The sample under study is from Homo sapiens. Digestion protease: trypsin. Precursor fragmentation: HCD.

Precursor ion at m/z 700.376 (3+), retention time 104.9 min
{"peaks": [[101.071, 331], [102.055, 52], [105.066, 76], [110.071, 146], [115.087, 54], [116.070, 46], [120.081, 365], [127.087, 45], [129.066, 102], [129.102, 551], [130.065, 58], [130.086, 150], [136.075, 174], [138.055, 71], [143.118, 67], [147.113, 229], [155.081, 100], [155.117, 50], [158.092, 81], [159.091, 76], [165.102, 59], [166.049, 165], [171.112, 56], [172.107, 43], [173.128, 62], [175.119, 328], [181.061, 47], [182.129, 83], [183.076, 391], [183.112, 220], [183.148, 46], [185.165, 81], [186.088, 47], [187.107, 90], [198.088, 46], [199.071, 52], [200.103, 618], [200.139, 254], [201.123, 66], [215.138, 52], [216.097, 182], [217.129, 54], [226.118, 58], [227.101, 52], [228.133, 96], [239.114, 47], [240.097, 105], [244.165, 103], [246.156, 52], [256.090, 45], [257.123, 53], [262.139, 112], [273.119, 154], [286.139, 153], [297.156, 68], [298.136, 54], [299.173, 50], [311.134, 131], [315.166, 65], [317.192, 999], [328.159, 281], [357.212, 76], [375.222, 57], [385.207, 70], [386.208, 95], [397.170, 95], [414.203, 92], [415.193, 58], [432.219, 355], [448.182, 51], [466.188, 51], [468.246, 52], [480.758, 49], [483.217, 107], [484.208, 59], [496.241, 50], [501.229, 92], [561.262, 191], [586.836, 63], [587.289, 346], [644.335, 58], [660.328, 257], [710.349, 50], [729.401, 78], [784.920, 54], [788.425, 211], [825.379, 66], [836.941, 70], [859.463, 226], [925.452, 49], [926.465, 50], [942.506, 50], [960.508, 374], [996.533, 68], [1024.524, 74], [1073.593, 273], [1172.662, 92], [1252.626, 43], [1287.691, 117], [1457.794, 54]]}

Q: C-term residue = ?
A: R (arginine).

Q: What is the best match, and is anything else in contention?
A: AQQVSQGLDVLTAKVEN[Deamidated]AAR (near certain)

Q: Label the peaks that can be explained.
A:
101.071 imm Q
102.055 imm E
143.118 internal-GL-CO
158.092 y1-NH3
171.112 internal-GL
172.107 a2
175.119 y1
183.076 b2-NH3
186.088 internal-QG
187.107 internal-VS
198.088 internal-SQ-H2O
200.103 b2
200.139 internal-AK
215.138 internal-LT
216.097 internal-SQ
228.133 internal-QV
246.156 y2
257.123 internal-QQ
273.119 internal-SQG
286.139 internal-GLD
297.156 internal-QVS-H2O
299.173 internal-QGL
311.134 b3-NH3
315.166 internal-QVS
317.192 y3
328.159 b3
357.212 internal-KVE
385.207 internal-GLDV
415.193 y4-NH3
432.219 y4
480.758 y9++
561.262 y5
586.836 y11++
660.328 y6
729.401 y14++
784.920 y15-NH3++
788.425 y7
836.941 y16++
859.463 y8
942.506 y9-H2O
960.508 y9
1073.593 y10
1172.662 y11
1287.691 y12
1457.794 y14

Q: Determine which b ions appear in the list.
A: b2 and b3.